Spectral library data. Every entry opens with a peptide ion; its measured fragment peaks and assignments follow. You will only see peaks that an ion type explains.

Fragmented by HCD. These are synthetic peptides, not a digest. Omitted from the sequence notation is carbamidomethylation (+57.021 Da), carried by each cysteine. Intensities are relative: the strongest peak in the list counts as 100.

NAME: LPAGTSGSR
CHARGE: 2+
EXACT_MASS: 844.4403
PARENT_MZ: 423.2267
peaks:
141.10; 3% internal-PA-CO
169.10; 4% internal-PA
183.15; 8% a2
189.09; 5% internal-TS
211.14; 7% b2
226.12; 2% internal-PAG
282.18; 2% b3
309.15; 3% y7-H2O 2+
357.68; 5% y8-H2O 2+
366.68; 100% y8 2+
406.20; 2% y4
414.22; 2% prec-H2O 2+
507.25; 2% y5
564.27; 13% y6
635.31; 26% y7
732.36; 10% y8
Assignment confidence: 0.99

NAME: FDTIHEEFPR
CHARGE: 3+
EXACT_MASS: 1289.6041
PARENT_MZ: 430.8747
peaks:
110.07; 6% imm. H
120.08; 97% imm. F
175.12; 1% y1
187.14; 6% internal-TI-CO
215.14; 1% internal-TI
217.08; 3% internal-DT
235.11; 15% a2
251.15; 1% internal-IH
255.14; 1% y2-NH3
263.10; 12% b2
267.11; 1% internal-HE
272.17; 6% y2
307.65; 1% b5 2+
352.20; 4% internal-TIH
364.15; 1% b3
407.70; 56% y6 2+
419.24; 7% y3
424.87; 6% prec-H2O 3+
425.21; 8% prec-H2O 3+ isotope
464.24; 12% y7 2+
467.22; 4% internal-DTIH
505.76; 3% y8-H2O 2+
514.76; 41% y8 2+
548.28; 9% y4
563.27; 22% y9-H2O 2+
572.27; 100% y9 2+
677.32; 19% y5
814.38; 16% y6
872.38; 1% b7
927.47; 1% y7
Assignment confidence: 0.99

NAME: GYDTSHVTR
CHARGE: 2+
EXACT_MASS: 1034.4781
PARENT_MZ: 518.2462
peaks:
136.08; 3% imm. Y
175.12; 9% y1
193.10; 59% a2
221.09; 30% b2
276.17; 25% y2
300.16; 6% y5 2+
336.12; 26% b3
350.69; 26% y6 2+
375.23; 22% y3
408.20; 75% y7 2+
437.17; 18% b4
489.74; 9% y8 2+
506.19; 11% b5-H2O
509.24; 100% prec-H2O 2+
512.29; 35% y4
524.20; 8% b5
599.33; 42% y5
661.26; 8% b6
700.37; 36% y6
760.33; 21% b7
815.40; 76% y7
861.38; 9% b8
Assignment confidence: 0.99

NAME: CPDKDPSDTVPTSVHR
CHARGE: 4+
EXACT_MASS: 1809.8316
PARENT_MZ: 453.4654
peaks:
312.18; 11% y2
348.69; 42% y6 2+
399.21; 8% y11 3+
400.66; 5% b7 2+
411.25; 7% y3
448.96; 100% prec-H2O 4+
449.21; 94% prec-NH3 4+
458.18; 8% b8 2+
498.28; 17% y4
499.70; 8% b9-H2O 2+
506.26; 5% y9 2+
508.70; 11% b9 2+
549.23; 13% b10-H2O 2+
550.94; 6% y15 3+
558.24; 20% b10 2+
599.32; 8% y5
696.38; 18% y6
Assignment confidence: 0.99

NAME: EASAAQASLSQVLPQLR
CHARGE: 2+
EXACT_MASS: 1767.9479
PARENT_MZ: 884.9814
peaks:
175.12; 4% y1
288.20; 2% y2
341.15; 4% b4-H2O
359.15; 2% b4
412.18; 4% b5-H2O
430.19; 5% b5
513.31; 100% y4
540.24; 3% b6-H2O
558.25; 6% b6
611.28; 6% b7-H2O
626.40; 28% y5
629.29; 9% b7
670.39; 2% y12 2+
698.31; 2% b8-H2O
716.32; 4% b8
725.47; 9% y6
811.39; 6% b9-H2O
829.41; 7% b9
853.53; 8% y7
875.98; 6% prec-H2O 2+
876.47; 8% prec-NH3 2+
898.42; 2% b10-H2O
916.43; 3% b10
940.56; 19% y8
1026.48; 3% b11-H2O
1044.50; 3% b11
1053.64; 7% y9
1125.55; 7% b12-H2O
1140.67; 16% y10
1143.56; 14% b12
1211.71; 12% y11
1238.63; 9% b13-H2O
1256.65; 28% b13
1339.77; 7% y12
1410.80; 2% y13
1411.79; 2% y13 isotope
1594.84; 2% b16
Assignment confidence: 0.99